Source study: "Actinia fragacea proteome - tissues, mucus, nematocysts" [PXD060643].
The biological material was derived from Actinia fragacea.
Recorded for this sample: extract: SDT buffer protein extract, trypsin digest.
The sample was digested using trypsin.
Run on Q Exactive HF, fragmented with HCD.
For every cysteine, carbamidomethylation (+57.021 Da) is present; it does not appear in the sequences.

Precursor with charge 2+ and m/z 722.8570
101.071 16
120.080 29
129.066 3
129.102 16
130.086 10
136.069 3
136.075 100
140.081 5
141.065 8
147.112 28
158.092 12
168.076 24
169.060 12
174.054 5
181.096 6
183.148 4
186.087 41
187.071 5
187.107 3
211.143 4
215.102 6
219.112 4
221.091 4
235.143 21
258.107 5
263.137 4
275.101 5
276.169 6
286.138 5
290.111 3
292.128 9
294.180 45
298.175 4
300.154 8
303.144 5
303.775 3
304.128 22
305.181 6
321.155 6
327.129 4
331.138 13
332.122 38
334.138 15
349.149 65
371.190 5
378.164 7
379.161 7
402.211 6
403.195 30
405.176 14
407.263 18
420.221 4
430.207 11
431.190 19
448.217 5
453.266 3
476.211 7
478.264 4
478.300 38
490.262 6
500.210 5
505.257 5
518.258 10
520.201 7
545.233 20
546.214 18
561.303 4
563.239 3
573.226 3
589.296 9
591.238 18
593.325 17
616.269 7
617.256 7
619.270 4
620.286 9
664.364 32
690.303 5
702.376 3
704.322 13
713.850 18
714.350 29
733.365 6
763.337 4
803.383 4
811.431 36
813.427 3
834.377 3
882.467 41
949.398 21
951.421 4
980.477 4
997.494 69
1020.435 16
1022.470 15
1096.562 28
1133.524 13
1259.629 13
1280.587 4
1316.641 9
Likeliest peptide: QGYVDAFADALFK
Assignment confidence: firm
Theoretical neutral mass: 1443.7034 Da; Bonds covered: 12 of 12; Protein: Uncharacterized protein LOC116305864 (LOC116305864, A0A6P8J0K9); Location: 322-334; Observed mass: 1443.699 Da; Stretches of unproven order: none
Annotated peaks: 147.112 = y1 | 294.180 = y2 | 407.263 = y3 | 478.300 = y4 | 593.325 = y5 | 664.364 = y6 | 811.431 = y7 | 882.467 = y8 | 997.494 = y9 | 1096.562 = y10 | 1259.629 = y11 | 1316.641 = y12 | 186.087 = b2 | 349.149 = b3 | 448.217 = b4 | 563.239 = b5 | 129.102 = y1-H2O | 130.086 = y1-NH3 | 276.169 = y2-H2O | 980.477 = y9-NH3 | 168.076 = b2-H2O | 169.060 = b2-NH3 | 331.138 = b3-H2O | 332.122 = b3-NH3 | 430.207 = b4-H2O | 431.190 = b4-NH3 | 545.233 = b5-H2O | 546.214 = b5-NH3 | 616.269 = b6-H2O | 617.256 = b6-NH3 | 763.337 = b7-H2O | 834.377 = b8-H2O | 949.398 = b9-H2O | 1020.435 = b10-H2O | 1133.524 = b11-H2O | 1280.587 = b12-H2O | 101.071 = a1 | 158.092 = a2 | 321.155 = a3 | 420.221 = a4 | 713.850 = p-H2O++ | 187.071 = int DA | 187.107 = int VD-CO | 215.102 = int VD | 219.112 = int AF | 221.091 = int GY | 235.143 = int YV-CO | 258.107 = int ADA | 263.137 = int YV | 286.138 = int VDA | 300.154 = int DAL | 334.138 = int DAF | 371.190 = int ADAL | 378.164 = int YVD | 405.176 = int DAFA | 120.080 = F immonium | 136.075 = Y immonium | 714.350 = p-H2O++ isotope